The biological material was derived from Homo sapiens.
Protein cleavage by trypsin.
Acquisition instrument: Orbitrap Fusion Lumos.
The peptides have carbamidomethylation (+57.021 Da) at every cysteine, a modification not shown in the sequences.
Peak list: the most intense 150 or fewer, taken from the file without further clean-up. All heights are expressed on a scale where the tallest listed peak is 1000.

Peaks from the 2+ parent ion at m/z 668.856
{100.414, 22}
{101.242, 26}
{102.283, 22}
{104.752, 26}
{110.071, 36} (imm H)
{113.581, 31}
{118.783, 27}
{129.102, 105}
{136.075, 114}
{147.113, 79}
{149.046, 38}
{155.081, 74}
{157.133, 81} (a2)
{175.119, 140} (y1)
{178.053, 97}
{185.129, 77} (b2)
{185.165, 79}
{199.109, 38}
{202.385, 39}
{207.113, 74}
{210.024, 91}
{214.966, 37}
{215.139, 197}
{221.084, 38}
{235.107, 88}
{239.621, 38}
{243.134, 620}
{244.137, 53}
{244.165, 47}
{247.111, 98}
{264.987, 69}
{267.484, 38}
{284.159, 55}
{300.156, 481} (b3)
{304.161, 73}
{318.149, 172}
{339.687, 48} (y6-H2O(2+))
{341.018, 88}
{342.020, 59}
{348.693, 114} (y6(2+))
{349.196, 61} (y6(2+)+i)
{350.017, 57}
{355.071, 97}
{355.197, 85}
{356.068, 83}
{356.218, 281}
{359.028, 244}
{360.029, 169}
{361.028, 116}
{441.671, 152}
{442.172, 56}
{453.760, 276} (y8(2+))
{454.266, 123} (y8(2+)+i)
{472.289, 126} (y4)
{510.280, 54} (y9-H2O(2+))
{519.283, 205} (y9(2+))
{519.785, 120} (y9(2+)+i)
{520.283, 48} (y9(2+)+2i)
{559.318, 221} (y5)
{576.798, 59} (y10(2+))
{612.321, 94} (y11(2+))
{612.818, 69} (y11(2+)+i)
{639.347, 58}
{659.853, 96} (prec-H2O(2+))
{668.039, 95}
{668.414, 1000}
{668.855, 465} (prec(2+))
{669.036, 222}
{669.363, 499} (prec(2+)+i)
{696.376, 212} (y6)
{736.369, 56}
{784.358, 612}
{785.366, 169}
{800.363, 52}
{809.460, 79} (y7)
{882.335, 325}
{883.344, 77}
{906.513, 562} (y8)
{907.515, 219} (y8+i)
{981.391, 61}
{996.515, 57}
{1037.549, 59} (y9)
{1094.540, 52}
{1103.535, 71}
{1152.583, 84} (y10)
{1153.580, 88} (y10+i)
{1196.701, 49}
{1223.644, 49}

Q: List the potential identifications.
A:
1. IADMPLHSPLSR [confident, 99%]

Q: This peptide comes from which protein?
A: Sperm-associated microtubule inner protein 10 (SPMIP10, Q6ZNM6), residues 108 to 119.

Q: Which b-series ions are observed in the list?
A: b2 and b3.